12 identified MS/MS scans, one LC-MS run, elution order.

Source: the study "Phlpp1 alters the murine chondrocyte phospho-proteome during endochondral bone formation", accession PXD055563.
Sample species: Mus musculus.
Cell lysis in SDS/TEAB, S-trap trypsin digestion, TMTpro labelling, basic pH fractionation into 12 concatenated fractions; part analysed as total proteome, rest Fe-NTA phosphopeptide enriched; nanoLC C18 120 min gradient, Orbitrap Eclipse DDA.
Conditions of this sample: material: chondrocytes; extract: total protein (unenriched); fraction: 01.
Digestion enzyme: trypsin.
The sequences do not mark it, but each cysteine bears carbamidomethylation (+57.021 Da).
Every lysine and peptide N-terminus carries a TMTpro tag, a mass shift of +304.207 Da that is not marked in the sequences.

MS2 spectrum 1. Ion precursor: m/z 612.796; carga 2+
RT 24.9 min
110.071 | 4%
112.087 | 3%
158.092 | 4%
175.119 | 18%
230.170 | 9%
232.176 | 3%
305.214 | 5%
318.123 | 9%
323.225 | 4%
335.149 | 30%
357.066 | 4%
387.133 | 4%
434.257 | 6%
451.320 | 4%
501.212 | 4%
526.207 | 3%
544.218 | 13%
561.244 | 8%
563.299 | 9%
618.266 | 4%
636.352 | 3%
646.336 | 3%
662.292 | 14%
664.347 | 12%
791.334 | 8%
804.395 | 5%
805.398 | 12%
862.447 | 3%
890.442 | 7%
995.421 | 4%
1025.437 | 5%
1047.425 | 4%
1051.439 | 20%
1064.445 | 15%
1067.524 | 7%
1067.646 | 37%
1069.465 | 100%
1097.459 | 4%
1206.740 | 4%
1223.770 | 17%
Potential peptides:
#1 EETPECR 99%
Chemical formula: C43[13C]7H82N12[15N]2O19S
Theoretical neutral mass: 1223.5777 Da
Protein's organism: Mus musculus
Peak identities:
* 112.087 = imm(R-NH3)
* 158.092 = y1-NH3
* 175.119 = y1
* 305.214 = intact tag
* 318.123 = y2-NH3
* 335.149 = y2
* 387.133 = int PEC
* 434.257 = b1
* 544.218 = y4-NH3
* 561.244 = y4
* 563.299 = b2
* 636.352 = a3
* 646.336 = b3-H2O
* 662.292 = y5
* 664.347 = b3
* 791.334 = y6
* 862.447 = a5
* 890.442 = b5

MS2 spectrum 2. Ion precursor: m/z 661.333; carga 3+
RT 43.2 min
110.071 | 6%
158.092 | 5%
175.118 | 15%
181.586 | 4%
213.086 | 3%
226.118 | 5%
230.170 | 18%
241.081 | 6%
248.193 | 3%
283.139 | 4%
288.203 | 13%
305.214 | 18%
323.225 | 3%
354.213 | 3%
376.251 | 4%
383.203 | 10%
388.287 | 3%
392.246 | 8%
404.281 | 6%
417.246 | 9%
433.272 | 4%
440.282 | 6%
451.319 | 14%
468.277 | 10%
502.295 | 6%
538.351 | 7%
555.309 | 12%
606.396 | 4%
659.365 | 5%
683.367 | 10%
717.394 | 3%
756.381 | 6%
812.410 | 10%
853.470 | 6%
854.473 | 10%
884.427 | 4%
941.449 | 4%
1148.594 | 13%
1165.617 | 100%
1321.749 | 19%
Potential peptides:
#1 SYQEEEADSTSK 99%
Chemical formula: C71[13C]14H134N16[15N]4O33
Theoretical neutral mass: 1980.9773 Da
Peak identities:
* 305.214 = intact tag
* 392.246 = b1
* 451.319 = y1
* 538.351 = y2
* 555.309 = b2
* 683.367 = b3
* 812.410 = b4
* 941.449 = b5

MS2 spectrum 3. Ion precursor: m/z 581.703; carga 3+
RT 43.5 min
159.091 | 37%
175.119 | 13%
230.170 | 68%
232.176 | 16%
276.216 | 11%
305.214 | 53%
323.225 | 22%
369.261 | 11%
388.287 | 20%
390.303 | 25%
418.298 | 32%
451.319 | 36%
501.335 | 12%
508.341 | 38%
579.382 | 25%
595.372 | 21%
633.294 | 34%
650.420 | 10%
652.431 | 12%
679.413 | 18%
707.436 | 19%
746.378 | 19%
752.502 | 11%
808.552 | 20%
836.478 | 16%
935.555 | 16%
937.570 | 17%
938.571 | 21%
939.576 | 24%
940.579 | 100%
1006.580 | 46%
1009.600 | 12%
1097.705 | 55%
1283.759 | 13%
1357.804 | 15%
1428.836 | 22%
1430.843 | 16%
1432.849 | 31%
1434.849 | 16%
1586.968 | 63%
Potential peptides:
#1 KAVEGAAGK 99%
Chemical formula: C59[13C]21H138N14[15N]6O21
Theoretical neutral mass: 1742.0872 Da
Protein's organism: Mus musculus
Peak identities:
* 305.214 = intact tag
* 369.261 = b1++
* 451.319 = y1
* 508.341 = y2
* 579.382 = y3
* 650.420 = y4
* 707.436 = y5
* 808.552 = b2
* 836.478 = y6
* 935.555 = y7
* 1006.580 = y8

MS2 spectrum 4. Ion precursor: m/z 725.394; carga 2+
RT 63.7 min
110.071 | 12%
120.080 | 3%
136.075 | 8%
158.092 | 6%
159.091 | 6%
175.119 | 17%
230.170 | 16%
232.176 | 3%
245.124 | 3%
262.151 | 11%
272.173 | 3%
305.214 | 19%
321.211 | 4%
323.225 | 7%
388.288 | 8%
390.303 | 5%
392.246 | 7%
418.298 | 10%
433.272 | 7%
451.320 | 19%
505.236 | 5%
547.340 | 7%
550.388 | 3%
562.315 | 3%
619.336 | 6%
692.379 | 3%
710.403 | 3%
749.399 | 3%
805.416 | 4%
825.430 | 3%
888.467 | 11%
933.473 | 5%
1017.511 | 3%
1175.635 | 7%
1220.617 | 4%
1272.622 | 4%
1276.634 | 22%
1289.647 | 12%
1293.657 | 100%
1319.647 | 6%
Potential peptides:
#1 QEGWQLAASR 99%
Chemical formula: C57[13C]7H101N17[15N]2O19
Theoretical neutral mass: 1448.7697 Da
Protein's organism: Mus musculus
Peak identities:
* 158.092 = y1-NH3
* 159.091 = imm(W)
* 175.119 = y1
* 245.124 = y2-NH3
* 262.151 = y2
* 305.214 = intact tag
* 433.272 = b1
* 562.315 = b2
* 619.336 = b3
* 805.416 = b4
* 888.467 = y8
* 933.473 = b5
* 1017.511 = y9

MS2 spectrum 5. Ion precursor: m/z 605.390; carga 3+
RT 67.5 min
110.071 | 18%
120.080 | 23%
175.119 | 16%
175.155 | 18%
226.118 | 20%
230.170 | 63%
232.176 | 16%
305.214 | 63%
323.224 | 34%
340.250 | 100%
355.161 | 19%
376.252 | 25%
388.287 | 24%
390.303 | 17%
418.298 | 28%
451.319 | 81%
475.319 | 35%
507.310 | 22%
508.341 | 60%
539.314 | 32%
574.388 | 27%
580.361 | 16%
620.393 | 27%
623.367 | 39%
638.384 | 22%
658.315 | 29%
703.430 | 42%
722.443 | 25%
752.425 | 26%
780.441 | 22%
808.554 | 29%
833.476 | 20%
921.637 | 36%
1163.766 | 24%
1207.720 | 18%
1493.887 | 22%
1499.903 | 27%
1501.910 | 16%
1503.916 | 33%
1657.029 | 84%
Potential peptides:
#1 KALIEAEK 98%
Chemical formula: C64[13C]21H147N13[15N]6O22
Theoretical neutral mass: 1813.1495 Da
Protein's organism: Mus musculus
Peak identities:
* 305.214 = intact tag
* 451.319 = y1
* 580.361 = y2
* 780.441 = y4
* 808.554 = b2
* 921.637 = b3
* 1163.766 = b5

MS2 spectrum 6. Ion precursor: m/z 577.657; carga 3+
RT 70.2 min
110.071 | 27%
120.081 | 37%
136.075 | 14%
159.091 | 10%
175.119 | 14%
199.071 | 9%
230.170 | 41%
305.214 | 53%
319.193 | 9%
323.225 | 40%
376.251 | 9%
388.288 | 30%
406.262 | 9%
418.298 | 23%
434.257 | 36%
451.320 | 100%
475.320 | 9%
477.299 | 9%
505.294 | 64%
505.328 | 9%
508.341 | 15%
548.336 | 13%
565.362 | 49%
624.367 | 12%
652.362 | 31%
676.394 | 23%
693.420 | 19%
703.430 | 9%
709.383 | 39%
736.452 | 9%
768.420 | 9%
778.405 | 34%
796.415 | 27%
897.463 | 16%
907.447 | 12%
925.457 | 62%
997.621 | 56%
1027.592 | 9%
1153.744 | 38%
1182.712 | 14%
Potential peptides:
#1 EAFGSELQNK 99%
Chemical formula: C64[13C]14H125N15[15N]4O24
Theoretical neutral mass: 1729.9496 Da
Protein's organism: Mus musculus
Peak identities:
* 120.081 = imm(F)
* 305.214 = intact tag
* 406.262 = a1
* 434.257 = b1
* 451.320 = y1
* 477.299 = a2
* 505.294 = b2
* 548.336 = y2-NH3
* 565.362 = y2
* 624.367 = a3
* 652.362 = b3
* 676.394 = y3-NH3
* 693.420 = y3
* 709.383 = b4
* 768.420 = a5
* 778.405 = b5-H2O
* 796.415 = b5
* 897.463 = a6
* 907.447 = b6-H2O
* 925.457 = b6

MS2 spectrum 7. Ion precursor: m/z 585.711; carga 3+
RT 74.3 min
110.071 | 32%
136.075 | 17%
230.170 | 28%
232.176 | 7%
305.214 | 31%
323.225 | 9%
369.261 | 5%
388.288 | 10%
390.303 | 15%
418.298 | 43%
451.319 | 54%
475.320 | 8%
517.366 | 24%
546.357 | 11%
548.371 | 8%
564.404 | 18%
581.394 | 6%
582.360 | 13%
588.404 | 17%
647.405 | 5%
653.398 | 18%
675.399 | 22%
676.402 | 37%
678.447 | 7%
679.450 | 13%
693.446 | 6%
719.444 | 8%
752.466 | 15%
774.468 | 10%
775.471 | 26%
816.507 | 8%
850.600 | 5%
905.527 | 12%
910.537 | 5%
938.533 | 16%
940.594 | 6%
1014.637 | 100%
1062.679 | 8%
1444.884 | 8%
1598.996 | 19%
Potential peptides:
#1 KLPDLEK 85%
Chemical formula: C62[13C]21H142N12[15N]6O21
Theoretical neutral mass: 1754.1124 Da
Protein's organism: Mus musculus
Peak identities:
* 305.214 = intact tag
* 369.261 = b1++
* 451.319 = y1
* 693.446 = y3
* 850.600 = b2
* 905.527 = y5
* 1062.679 = b4
Likely also present: IGAEVYHNLK/3 at m/z 584.68, with b2 475.320, b3 546.357, y2 564.404, b4 675.399, y3 678.447, b5 774.468

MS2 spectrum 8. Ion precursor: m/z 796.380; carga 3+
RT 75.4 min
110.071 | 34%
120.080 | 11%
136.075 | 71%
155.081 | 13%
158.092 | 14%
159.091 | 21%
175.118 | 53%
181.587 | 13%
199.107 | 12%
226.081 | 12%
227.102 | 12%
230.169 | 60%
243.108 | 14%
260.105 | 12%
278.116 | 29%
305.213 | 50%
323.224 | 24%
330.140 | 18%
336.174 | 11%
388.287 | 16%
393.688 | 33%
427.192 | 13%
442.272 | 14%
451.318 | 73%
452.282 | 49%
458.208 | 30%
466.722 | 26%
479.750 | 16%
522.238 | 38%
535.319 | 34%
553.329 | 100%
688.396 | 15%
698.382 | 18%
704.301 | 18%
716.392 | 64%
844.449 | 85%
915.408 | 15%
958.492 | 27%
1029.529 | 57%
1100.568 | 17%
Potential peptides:
#1 FTYQNAAAQPETGPGGSQCV 90%
Chemical formula: C96[13C]7H156N26[15N]2O35S
Theoretical neutral mass: 2386.1184 Da
Protein's organism: Mus musculus
Peak identities:
* 120.080 = imm(F)
* 136.075 = imm(Y)
* 155.081 = int GP
* 199.107 = int PE-CO
* 227.102 = int PE
* 243.108 = int QN
* 260.105 = y2-H2O
* 278.116 = y2
* 305.213 = intact tag
* 330.140 = int GGSQ
* 427.192 = int PGGSQ
* 452.282 = b1
* 535.319 = b2-H2O
* 553.329 = b2
* 688.396 = a3
* 698.382 = b3-H2O
* 704.301 = y7
* 716.392 = b3
* 844.449 = b4
* 958.492 = b5
* 1029.529 = b6
* 1100.568 = b7

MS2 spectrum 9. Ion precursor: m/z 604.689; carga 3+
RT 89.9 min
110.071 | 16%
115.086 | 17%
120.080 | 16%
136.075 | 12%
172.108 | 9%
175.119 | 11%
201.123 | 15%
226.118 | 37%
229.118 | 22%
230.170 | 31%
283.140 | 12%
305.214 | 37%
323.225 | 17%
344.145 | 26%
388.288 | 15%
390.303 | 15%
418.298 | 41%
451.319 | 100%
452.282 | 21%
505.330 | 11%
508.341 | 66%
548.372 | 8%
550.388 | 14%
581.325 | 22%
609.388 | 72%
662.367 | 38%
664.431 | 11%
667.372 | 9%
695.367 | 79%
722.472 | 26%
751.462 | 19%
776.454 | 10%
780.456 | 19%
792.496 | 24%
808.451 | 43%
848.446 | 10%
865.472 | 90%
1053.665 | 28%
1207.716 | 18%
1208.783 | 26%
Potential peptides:
#1 FENLGPQLTGK 99%
Chemical formula: C70[13C]14H136N16[15N]4O23
Theoretical neutral mass: 1811.0438 Da
Protein's organism: Mus musculus
Peak identities:
* 120.080 = imm(F)
* 226.118 = int PQ
* 283.140 = int GPQ
* 305.214 = intact tag
* 451.319 = y1
* 452.282 = b1
* 508.341 = y2
* 581.325 = b2
* 609.388 = y3
* 667.372 = a3
* 695.367 = b3
* 722.472 = y4
* 780.456 = a4
* 808.451 = b4
* 848.446 = b5-NH3
* 865.472 = b5

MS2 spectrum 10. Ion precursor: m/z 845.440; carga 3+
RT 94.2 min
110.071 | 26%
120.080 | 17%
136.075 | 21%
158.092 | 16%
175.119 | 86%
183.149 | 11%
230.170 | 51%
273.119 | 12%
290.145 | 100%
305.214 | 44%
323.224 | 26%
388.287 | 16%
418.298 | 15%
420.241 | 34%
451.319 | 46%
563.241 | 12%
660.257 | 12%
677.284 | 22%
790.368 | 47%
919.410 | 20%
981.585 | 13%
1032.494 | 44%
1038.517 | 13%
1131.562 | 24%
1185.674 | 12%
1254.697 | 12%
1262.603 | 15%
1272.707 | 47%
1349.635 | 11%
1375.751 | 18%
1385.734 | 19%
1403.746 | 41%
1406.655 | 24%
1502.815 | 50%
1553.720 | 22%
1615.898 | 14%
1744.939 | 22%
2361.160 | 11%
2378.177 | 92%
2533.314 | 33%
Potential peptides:
#1 DKEFGSMVLELNASDDR 99%
Chemical formula: C96[13C]14H178N24[15N]4O37S
Theoretical neutral mass: 2533.2979 Da
Protein's organism: Mus musculus
Peak identities:
* 120.080 = imm(F)
* 158.092 = y1-NH3
* 175.119 = y1
* 273.119 = y2-NH3
* 290.145 = y2
* 305.214 = intact tag
* 420.241 = b1
* 563.241 = y5
* 660.257 = y6-NH3
* 677.284 = y6
* 790.368 = y7
* 919.410 = y8
* 981.585 = b3
* 1032.494 = y9
* 1131.562 = y10
* 1185.674 = b5
* 1254.697 = b6-H2O
* 1262.603 = y11
* 1272.707 = b6
* 1349.635 = y12
* 1375.751 = a7
* 1385.734 = b7-H2O
* 1403.746 = b7
* 1406.655 = y13
* 1502.815 = b8
* 1553.720 = y14
* 1615.898 = b9
* 1744.939 = b10

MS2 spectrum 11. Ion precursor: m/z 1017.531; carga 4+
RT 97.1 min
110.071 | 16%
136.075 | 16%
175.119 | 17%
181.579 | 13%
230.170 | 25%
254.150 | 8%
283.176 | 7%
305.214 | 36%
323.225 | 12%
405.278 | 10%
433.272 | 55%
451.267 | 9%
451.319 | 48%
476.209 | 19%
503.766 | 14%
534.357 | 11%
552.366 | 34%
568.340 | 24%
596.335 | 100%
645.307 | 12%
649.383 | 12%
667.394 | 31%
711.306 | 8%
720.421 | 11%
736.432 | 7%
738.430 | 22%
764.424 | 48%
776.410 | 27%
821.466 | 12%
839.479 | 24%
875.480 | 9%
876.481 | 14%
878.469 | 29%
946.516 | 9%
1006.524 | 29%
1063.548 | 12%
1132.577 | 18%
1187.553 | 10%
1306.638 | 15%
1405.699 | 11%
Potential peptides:
#1 QYPANQGQDVEYLVTGTHPYPAGPGVALTADTK 90%
Chemical formula: C170[13C]14H282N42[15N]4O57
Theoretical neutral mass: 4066.0933 Da
Protein's organism: Mus musculus
Peak identities:
* 110.071 = imm(H)
* 136.075 = imm(Y)
* 254.150 = int PGV
* 305.214 = intact tag
* 405.278 = a1
* 433.272 = b1
* 451.319 = y1
* 534.357 = y2-H2O
* 552.366 = y2
* 568.340 = a2
* 596.335 = b2
* 649.383 = y3-H2O
* 667.394 = y3
* 720.421 = y4-H2O
* 736.432 = a4
* 738.430 = y4
* 764.424 = b4
* 821.466 = y5-H2O
* 839.479 = y5
* 878.469 = b5
* 1006.524 = b6
* 1063.548 = b7
* 1306.638 = b9
* 1405.699 = b10

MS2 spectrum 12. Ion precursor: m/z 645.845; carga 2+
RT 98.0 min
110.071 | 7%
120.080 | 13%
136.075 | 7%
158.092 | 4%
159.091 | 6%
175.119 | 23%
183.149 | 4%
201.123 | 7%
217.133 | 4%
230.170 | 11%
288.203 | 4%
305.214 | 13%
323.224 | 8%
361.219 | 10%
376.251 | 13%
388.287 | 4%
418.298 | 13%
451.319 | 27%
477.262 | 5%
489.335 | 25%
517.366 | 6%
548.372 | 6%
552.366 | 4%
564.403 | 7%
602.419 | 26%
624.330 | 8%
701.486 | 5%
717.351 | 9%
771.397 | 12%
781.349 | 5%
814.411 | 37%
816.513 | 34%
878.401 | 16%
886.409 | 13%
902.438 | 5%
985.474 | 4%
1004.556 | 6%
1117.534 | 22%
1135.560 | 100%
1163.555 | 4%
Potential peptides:
#1 GDFFMTLR 90%
Chemical formula: C53[13C]7H92N12[15N]2O15S
Theoretical neutral mass: 1289.6763 Da
Protein's organism: Mus musculus
Peak identities:
* 120.080 = imm(F)
* 158.092 = y1-NH3
* 175.119 = y1
* 288.203 = y2
* 305.214 = intact tag
* 477.262 = b2
* 624.330 = b3
* 771.397 = b4
* 902.438 = b5
* 985.474 = b6-H2O
Likely also present: AILVDLEPGTM[Oxidation]DSVR/3 at m/z 646.02, with y3 361.219, b2 489.335, b3 602.419, b4 701.486, y7 781.349, b5 816.513, y8 878.401